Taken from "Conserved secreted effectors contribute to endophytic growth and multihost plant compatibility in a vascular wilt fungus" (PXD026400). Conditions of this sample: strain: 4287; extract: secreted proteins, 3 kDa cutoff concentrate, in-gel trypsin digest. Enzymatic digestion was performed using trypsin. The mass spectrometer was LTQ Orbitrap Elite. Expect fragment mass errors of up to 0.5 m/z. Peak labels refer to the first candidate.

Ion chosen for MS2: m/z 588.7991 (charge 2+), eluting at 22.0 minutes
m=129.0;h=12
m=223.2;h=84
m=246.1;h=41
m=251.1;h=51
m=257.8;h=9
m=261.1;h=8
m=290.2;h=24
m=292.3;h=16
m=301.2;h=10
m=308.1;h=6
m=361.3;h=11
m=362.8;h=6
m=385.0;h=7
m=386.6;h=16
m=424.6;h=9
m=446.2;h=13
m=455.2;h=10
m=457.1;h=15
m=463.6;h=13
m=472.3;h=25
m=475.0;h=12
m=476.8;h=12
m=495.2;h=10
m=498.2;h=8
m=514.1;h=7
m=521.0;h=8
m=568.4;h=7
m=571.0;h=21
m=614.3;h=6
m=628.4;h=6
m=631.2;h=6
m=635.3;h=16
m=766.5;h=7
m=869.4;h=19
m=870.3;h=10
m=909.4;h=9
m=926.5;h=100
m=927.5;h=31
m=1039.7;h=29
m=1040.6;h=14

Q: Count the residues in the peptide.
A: Number of residues: 10.

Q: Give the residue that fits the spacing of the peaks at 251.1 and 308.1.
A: The step is 57.0; glycine (G) has residue mass 57.0 and matches it.

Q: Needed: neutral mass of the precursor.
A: 1175.584 Da [(m/z − 1.00728) × 2].

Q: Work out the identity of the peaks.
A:
y2	246.1
y4	472.3
y5	635.3
y7	869.4
y8	926.5
y9	1039.7
b2	251.1
b3	308.1
y8-NH3	909.4
b3-H2O	290.2
a2	223.2
a5	514.1
y7 M+1	870.3
y8 M+1	927.5
y9 M+1	1040.6

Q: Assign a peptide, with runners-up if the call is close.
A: HLGPHYPEAR (prob. 99%)

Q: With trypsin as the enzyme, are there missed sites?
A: Count: 0.

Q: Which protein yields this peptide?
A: 2-methylcitrate dehydratase (FOXG_03569, A0A0J9UK22), residues 511 to 520.